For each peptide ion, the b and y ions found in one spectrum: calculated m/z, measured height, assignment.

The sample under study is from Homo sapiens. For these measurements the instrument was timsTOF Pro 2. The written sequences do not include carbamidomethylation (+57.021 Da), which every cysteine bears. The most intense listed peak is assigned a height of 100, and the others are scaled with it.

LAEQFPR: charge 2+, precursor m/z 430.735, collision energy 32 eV
* 272.172: 62 [y2]
* 314.171: 42 [b3]
* 419.240: 60 [y3]
* 547.299: 46 [y4]
* 676.341: 100 [y5]
* 747.378: 41 [y6]

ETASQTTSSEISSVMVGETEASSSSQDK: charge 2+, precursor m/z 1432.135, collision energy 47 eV
* 564.262: 54 [y5]
* 938.406: 42 [y9]
* 1225.518: 100 [y12]
* 1455.627: 47 [y14]
* 1539.684: 16 [b15]

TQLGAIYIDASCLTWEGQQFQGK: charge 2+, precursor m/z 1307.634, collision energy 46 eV
* 471.256: 56 [b5]
* 479.261: 100 [y4]
* 607.320: 38 [y5]
* 735.378: 26 [y6]
* 747.404: 57 [b7]
* 792.400: 10 [y7]
* 860.488: 9 [b8]
* 975.515: 57 [b9]
* 1046.552: 22 [b10]
* 1107.522: 27 [y9]
* 1481.684: 21 [y12]
* 1507.746: 9 [b14]

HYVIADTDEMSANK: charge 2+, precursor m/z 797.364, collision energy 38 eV
* 261.156: 100 [y2]
* 301.130: 29 [b2]
* 400.198: 50 [b3]
* 419.225: 65 [y4]
* 513.282: 43 [b4]
* 584.319: 41 [b5]
* 679.308: 34 [y6]
* 699.346: 47 [b6]
* 794.335: 18 [y7]
* 800.394: 53 [b7]
* 895.383: 17 [y8]
* 915.421: 26 [b8]
* 1010.410: 37 [y9]
* 1044.463: 30 [b9]
* 1081.447: 70 [y10]
* 1175.504: 36 [b10]
* 1194.531: 68 [y11]
* 1293.599: 23 [y12]
* 1333.573: 36 [b12]
* 1456.662: 17 [y13]

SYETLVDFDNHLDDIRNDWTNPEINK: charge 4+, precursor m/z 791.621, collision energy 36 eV
* 251.103: 100 [b2]
* 380.145: 67 [b3]
* 481.193: 44 [b4]
* 594.277: 39 [b5]
* 600.335: 30 [y5]
* 714.378: 50 [y6]
* 750.384: 64 [y12²⁺]
* 807.897: 83 [y13²⁺]
* 808.372: 83 [b7]
* 815.426: 51 [y7]
* 865.411: 48 [y14²⁺]
* 921.953: 26 [y15²⁺]
* 990.482: 40 [y16²⁺]
* 1001.505: 50 [y8]
* 1105.017: 38 [y18²⁺]
* 1178.551: 26 [y19²⁺]
* 1184.511: 40 [b10]
* 1230.575: 8 [y10]
* 1236.065: 55 [y20²⁺]
* 1285.599: 35 [y21²⁺]
* 1342.141: 34 [y22²⁺]
* 1499.760: 50 [y12]

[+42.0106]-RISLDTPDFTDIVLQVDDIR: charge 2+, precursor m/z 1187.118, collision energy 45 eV
* 617.325: 58 [y5]
* 728.394: 24 [b6]
* 745.384: 35 [y6]
* 957.536: 100 [y8]
* 1070.620: 54 [y9]
* 1188.589: 60 [b10]
* 1303.616: 45 [b11]

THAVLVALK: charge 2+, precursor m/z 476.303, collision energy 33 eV
* 239.114: 53 [b2]
* 260.197: 18 [y2]
* 310.151: 100 [b3]
* 331.234: 23 [y3]
* 409.219: 70 [b4]
* 430.302: 12 [y4]
* 522.303: 59 [b5]
* 543.386: 23 [y5]
* 621.372: 11 [b6]
* 642.455: 9 [y6]
* 692.409: 30 [b7]
* 713.492: 14 [y7]
* 805.493: 12 [b8]
* 850.551: 4 [y8]

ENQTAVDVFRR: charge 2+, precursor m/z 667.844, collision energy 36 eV
* 331.220: 85 [y2]
* 372.151: 60 [b3]
* 473.199: 72 [b4]
* 544.236: 96 [b5]
* 577.357: 71 [y4]
* 692.384: 52 [y5]
* 791.452: 91 [y6]
* 862.489: 100 [y7]
* 963.537: 28 [y8]
* 1160.569: 17 [b10]

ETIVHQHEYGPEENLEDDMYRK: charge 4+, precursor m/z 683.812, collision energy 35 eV
* 231.098: 100 [b2]
* 303.214: 55 [y2]
* 354.687: 61 [b6²⁺]
* 466.277: 49 [y3]
* 478.711: 28 [y7²⁺]
* 487.738: 43 [b8²⁺]
* 580.309: 30 [b5]
* 592.274: 59 [y9²⁺]
* 597.318: 60 [y4]
* 708.367: 17 [b6]
* 710.828: 49 [b12²⁺]
* 712.345: 31 [y5]
* 769.843: 49 [y12²⁺]
* 775.350: 16 [b13²⁺]
* 798.354: 39 [y13²⁺]
* 827.372: 35 [y6]
* 832.371: 59 [b14²⁺]
* 953.434: 34 [b16²⁺]
* 956.414: 42 [y7]
* 974.469: 22 [b8]
* 1069.498: 23 [y8]
* 1194.554: 31 [b10]

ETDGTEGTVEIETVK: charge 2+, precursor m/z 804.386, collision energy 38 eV
* 231.098: 100 [b2]
* 347.229: 22 [y3]
* 476.271: 63 [y4]
* 504.194: 25 [b5]
* 589.356: 41 [y5]
* 633.236: 9 [b6]
* 690.258: 15 [b7]
* 718.398: 33 [y6]
* 791.305: 34 [b8]
* 817.467: 34 [y7]
* 890.374: 32 [b9]
* 918.514: 22 [y8]
* 975.536: 26 [y9]
* 1019.416: 25 [b10]
* 1104.578: 28 [y10]
* 1205.626: 14 [y11]
* 1262.647: 30 [y12]